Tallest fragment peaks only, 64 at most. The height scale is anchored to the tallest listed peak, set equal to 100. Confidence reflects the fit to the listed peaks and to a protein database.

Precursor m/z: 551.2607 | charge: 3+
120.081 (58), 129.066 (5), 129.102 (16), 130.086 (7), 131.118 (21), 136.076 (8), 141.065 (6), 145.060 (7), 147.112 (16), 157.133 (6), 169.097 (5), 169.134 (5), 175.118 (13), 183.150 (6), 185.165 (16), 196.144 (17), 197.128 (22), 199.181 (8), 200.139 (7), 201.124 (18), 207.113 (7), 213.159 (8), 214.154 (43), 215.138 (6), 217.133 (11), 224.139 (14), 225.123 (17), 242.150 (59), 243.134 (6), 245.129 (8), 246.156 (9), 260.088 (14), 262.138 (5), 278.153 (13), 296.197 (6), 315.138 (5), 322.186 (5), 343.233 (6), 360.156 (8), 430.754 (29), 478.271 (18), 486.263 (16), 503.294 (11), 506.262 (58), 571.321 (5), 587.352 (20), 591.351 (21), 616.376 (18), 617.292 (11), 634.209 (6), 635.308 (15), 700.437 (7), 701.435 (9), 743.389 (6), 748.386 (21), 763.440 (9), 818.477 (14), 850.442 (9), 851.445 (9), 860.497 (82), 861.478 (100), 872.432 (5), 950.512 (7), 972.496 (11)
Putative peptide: SGDMENAENILTVMK
Assignment confidence: probable, 90%
Monoisotopic mass: 1650.7593 Da; Precursor error: +0.6 ppm; Explained intensity: 13%; From protein: Leucine-rich PPR motif-containing protein, mitochondrial (LRPPRC, A0AAA9SR44); Precursor neutral mass: 1650.760 Da
Fragment matches:
120.081 58 ?
129.066 5 ?
129.102 16 y1-H2O+
130.086 7 y1-NH3+
131.118 21 ?
136.076 8 ?
141.065 6 ?
145.060 7 b2+
147.112 16 y1+
157.133 6 ?
169.097 5 ?
169.134 5 ?
175.118 13 ?
183.150 6 ?
185.165 16 ?
196.144 17 ?
197.128 22 ?
199.181 8 ?
200.139 7 ?
201.124 18 ?
207.113 7 ?
213.159 8 ?
214.154 43 ?
215.138 6 ?
217.133 11 ?
224.139 14 ?
225.123 17 ?
242.150 59 ?
243.134 6 ?
245.129 8 ?
246.156 9 ?
260.088 14 b3+
262.138 5 ?
278.153 13 y2+
296.197 6 ?
315.138 5 ?
322.186 5 ?
343.233 6 ?
360.156 8 ?
430.754 29 ?
478.271 18 y4+
486.263 16 ?
503.294 11 ?
506.262 58 ?
571.321 5 ?
587.352 20 ?
591.351 21 y5+
616.376 18 ?
617.292 11 ?
634.209 6 b6+
635.308 15 ?
700.437 7 ?
701.435 9 ?
743.389 6 ?
748.386 21 ?
763.440 9 ?
818.477 14 y7+
850.442 9 ?
851.445 9 ?
860.497 82 ?
861.478 100 ?
872.432 5 ?
950.512 7 ?
972.496 11 ?

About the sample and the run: Species: Bos taurus. The sample: strain: German Holstein; material: kidney cortex and medulla; medium: total mixed ration, 15% crude protein. Cleavage enzyme: trypsin. The spectra were recorded on Q Exactive HF.